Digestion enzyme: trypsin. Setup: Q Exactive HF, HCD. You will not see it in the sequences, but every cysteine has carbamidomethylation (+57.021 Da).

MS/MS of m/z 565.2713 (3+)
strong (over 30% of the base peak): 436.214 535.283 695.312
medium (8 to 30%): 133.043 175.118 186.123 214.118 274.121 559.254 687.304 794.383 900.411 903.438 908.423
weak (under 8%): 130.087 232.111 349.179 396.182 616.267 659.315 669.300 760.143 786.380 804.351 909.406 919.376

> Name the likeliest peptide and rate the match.
LCEGVGAVNVCVSSSR [99%]

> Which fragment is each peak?
133.04 (immonium C(cam)); 175.12 (y1); 186.12 (internal VN-28); 214.12 (internal VN); 274.12 (b2); 349.18 (y3); 436.21 (y4); 535.28 (y5); 559.25 (b5); 616.27 (b6); 659.32 (a7); 669.30 (b7-18); 687.30 (b7); 695.31 (y6); 786.38 (b8); 794.38 (y7); 900.41 (b9); 908.42 (y8)